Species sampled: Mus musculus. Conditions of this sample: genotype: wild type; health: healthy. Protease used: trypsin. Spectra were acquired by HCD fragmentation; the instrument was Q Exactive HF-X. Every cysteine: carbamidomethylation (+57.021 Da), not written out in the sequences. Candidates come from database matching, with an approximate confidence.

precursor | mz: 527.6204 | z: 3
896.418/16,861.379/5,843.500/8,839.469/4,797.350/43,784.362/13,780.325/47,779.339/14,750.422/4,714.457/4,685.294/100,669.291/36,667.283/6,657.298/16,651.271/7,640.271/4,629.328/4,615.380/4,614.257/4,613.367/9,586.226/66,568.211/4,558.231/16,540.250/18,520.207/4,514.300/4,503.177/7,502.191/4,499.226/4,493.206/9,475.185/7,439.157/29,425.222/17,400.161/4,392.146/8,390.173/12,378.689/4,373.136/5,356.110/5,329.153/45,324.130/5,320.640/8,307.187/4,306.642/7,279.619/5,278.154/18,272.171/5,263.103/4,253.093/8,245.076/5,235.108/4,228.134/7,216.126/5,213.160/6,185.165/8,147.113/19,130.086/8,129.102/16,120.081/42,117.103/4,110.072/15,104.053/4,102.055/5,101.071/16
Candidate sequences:
1) ENIWKAPEPVEIR, possible, 45%
2) TPPRQSRSNSPQPK via the M+1 peak, unlikely, 10%
Neutral mass: 1579.839 Da
Peaks accounted for, taking the likeliest candidate: 102.055 (a1), 307.187 (y5^2), 613.367 (y5), 839.469 (y7)